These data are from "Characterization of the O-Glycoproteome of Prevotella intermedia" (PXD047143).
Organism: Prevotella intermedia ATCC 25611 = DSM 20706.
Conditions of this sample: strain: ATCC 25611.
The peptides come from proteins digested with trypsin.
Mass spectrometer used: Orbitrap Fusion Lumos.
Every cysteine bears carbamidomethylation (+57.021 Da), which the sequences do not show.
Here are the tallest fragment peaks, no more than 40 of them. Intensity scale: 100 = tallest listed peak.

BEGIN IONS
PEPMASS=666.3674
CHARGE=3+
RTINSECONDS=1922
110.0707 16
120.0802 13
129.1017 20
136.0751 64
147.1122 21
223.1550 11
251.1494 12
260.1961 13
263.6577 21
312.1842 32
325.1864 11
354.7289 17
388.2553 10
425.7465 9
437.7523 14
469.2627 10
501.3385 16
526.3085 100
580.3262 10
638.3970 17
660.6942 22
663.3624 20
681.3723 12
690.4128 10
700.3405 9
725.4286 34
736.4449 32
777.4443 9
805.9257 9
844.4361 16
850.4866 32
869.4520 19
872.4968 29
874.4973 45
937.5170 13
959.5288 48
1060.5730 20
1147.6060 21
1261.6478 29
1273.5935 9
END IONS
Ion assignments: 110.0707 = H immonium, 120.0802 = F immonium, 129.1017 = y1-H2O, 147.1122 = y1, 223.1550 = internal-HL-CO, 251.1494 = internal-HL, 260.1961 = y2, 263.6577 = b4(2+), 312.1842 = b5(2+), 325.1864 = internal-PLN, 388.2553 = y3, 425.7465 = b7(2+), 469.2627 = b8(2+), 501.3385 = y4, 526.3085 = b4, 638.3970 = y5, 660.6942 = prec-NH3(3+), 725.4286 = y6, 736.4449 = b6, 850.4866 = b7, 869.4520 = b15(2+), 872.4968 = y7, 937.5170 = b8, 959.5288 = y8, 1060.5730 = y9, 1147.6060 = y10, 1261.6478 = y11
Candidate: LRQQPLNSTSFSHLQLK
Confidence: 99%
Calculated monoisotopic mass: 1996.0854 Da | Matched intensity: 72% | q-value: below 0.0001 | Measured neutral mass: 1996.080 Da